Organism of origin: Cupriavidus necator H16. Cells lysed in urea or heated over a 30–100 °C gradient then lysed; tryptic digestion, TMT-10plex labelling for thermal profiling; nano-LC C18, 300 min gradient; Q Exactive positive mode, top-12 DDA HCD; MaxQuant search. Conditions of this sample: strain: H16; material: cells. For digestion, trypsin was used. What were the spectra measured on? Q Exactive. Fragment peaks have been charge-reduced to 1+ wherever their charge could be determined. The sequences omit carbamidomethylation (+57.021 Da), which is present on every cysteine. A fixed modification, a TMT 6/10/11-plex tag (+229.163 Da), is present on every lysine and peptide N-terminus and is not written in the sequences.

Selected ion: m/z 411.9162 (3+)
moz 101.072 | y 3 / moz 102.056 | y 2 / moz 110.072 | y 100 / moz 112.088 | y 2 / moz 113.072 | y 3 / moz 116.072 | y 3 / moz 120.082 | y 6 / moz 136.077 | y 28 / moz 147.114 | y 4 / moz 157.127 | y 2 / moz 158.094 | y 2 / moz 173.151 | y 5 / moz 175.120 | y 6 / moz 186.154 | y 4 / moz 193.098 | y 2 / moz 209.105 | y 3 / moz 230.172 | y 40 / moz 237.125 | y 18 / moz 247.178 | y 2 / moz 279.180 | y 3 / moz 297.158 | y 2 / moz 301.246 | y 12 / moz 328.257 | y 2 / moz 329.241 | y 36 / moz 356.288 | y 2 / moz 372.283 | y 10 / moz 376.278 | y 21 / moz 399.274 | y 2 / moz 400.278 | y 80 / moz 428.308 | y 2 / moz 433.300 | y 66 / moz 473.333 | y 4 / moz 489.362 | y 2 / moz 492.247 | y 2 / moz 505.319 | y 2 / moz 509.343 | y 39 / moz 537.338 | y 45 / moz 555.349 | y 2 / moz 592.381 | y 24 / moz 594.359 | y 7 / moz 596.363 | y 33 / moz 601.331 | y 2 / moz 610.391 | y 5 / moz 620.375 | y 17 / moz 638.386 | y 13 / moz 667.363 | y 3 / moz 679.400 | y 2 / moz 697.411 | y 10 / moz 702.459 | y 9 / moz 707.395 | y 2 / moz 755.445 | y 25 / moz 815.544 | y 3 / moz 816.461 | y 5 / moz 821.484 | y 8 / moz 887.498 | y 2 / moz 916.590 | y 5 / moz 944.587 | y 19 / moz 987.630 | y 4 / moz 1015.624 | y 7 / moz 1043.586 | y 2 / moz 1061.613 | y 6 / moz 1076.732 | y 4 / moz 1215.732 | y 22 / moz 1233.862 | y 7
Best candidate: VAHTYGK
ID confidence: 99%
Chemical formula: C51[13C]8H94N12[15N]2O14
Error: -1.2 ppm
Share of listed intensity explained: 70%
Cleavages seen: 6 of 6
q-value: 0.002
Taxon: Cupriavidus necator
Precursor neutral mass: 1232.727 Da
Termini: one end was not made by the enzyme
Order not shown by the fragments: none
Matched peaks: 376.278 is y(1), 433.300 is y(2), 596.363 is y(3), 697.411 is y(4), 329.241 is b(1), 400.278 is b(2), 537.338 is b(3), 638.386 is b(4), 679.400 is y(4)-H2O, 816.461 is y(5)-H2O, 887.498 is y(6)-H2O, 620.375 is b(4)-H2O, 301.246 is a(1), 372.283 is a(2), 509.343 is a(3), 610.391 is a(4), 209.105 is int AH, 110.072 is immonium H, 136.077 is immonium Y, 230.172 is whole tag